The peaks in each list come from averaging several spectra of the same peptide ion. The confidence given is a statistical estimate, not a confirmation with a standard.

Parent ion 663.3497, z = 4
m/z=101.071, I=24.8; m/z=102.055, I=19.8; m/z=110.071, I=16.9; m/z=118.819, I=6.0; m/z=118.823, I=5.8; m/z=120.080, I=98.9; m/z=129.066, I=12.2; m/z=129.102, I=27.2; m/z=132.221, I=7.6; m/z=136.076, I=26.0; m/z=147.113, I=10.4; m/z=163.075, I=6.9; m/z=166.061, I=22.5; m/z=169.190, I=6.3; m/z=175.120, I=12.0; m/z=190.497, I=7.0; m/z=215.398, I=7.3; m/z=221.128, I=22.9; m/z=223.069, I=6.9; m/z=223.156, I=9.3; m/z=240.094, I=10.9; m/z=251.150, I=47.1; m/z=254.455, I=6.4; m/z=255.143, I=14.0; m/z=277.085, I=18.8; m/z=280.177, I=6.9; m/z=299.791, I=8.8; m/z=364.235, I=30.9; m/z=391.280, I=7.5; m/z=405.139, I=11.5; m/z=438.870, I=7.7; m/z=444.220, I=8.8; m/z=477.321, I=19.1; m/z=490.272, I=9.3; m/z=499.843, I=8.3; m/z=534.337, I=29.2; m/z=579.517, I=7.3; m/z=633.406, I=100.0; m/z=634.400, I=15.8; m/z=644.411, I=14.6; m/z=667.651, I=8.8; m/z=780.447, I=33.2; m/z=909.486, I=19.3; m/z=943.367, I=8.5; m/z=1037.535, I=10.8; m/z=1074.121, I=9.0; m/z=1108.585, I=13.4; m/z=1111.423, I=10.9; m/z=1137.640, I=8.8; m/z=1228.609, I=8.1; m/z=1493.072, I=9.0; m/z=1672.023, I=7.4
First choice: LHILGVM(ox)EQAINAPRGDISEFAPR
Conf.: 90%
Mods: oxidation on M7
Theoretical neutral mass: 2649.3697 Da
Share of listed intensity explained: 62%
Bond coverage: 11 of 23
Organism: Escherichia coli
Order taken from the database: L1-H2, I11-E20, F21-P23
Annotation: 633.41 [b6], 120.08 [F immonium], 251.15 [b2], 780.45 [b7], 364.24 [b3], 534.34 [b5], 101.07 [Q immonium], 102.06 [E immonium], 909.49 [b8], 477.32 [b4], 277.09 [internal M(ox)E], 110.07 [H immonium], 634.40 [b6+i], 255.14 [y2-NH3], 1108.59 [b10], 175.12 [y1], 405.14 [internal M(ox)EQ], 1037.54 [b9], 490.27 [y4], 223.16 [a2]

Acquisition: The sample is from Escherichia coli. Acquired with HCD fragmentation.